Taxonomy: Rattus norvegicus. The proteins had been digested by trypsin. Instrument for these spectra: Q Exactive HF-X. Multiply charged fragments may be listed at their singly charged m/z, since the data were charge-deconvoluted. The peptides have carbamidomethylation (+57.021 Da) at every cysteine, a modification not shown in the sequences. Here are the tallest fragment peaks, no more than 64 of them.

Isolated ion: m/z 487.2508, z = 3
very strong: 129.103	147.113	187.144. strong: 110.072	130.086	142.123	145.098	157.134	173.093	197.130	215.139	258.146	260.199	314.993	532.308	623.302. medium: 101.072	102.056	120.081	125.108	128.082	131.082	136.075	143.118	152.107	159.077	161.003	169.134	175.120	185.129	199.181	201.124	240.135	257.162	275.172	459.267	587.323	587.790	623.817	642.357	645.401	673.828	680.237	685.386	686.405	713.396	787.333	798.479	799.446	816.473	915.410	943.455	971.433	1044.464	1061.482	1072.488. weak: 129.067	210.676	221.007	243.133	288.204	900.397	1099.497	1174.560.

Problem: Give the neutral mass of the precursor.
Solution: 1458.731 Da = 3 × (m/z − 1.00728).

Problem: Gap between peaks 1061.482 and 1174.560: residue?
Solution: Subtraction gives 113.078, which matches the residue mass of leucine or isoleucine (L/I) (113.084).

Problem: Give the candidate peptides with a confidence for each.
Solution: LTALEERENEQK, probability 0.99

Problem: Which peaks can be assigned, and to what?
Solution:
147.113	y1
275.172	y2
1061.482	y8
1174.560	y9
587.790	y9^2
623.302	y10^2
673.828	y11^2
215.139	b2
129.103	y1-H2O
130.086	y1-NH3
257.162	y2-H2O
258.146	y2-NH3
915.410	y7-NH3
1044.464	y8-NH3
197.130	b2-H2O
187.144	a2
101.072	imm Q
102.056	imm E

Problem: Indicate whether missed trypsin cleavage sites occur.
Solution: The number of missed sites is 1: after R7.

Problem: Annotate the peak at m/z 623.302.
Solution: The signal at m/z 623.302 is annotated y10^2: the last 10 residues (ALEERENEQK), charge 2+.